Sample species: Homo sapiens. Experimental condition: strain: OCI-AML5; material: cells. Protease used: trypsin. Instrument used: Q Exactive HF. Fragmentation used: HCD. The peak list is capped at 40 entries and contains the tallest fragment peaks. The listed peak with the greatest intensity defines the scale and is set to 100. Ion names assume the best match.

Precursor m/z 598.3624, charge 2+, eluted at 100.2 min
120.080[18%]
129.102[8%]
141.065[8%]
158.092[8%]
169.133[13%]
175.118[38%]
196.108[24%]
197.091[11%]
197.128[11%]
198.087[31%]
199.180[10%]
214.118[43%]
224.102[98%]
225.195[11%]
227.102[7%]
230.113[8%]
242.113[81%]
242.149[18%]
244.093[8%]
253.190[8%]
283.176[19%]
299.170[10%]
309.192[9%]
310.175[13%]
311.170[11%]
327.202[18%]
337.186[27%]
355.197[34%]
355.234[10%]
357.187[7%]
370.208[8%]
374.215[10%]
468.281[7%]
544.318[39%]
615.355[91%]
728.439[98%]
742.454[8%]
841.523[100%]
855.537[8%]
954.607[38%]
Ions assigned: 841.523 y8+; 224.102 b2-H2O+; 728.439 y7+; 615.355 y6+; 242.113 b2+; 214.118 a2+; 544.318 y5+; 175.118 y1+; 954.607 y9+; 355.197 b3+; 337.186 b3-H2O+; 242.149 int LQ; 327.202 a3+; 374.215 y3+; 299.170 int GLQ; 355.234 int LIAG; 158.092 y1-NH3+; 141.065 b1+; 370.208 int AGLQ; 357.187 y3-NH3+; 468.281 b4+
Ranked matches: {"(+26.02)-NTLLIAGLQAR": 0.85, "none of these": 0.15}
PTMs: an acetaldehyde adduct on the N-terminus; Precursor error: +1.5 ppm; Share of listed intensity explained: 77%; Bonds covered: 8 of 10; Protein: Dolichyl-diphosphooligosaccharide--protein glycosyltransferase 48 kDa subunit (DDOST, P39656); Location: 240-250; Neutral mass: 1194.710 Da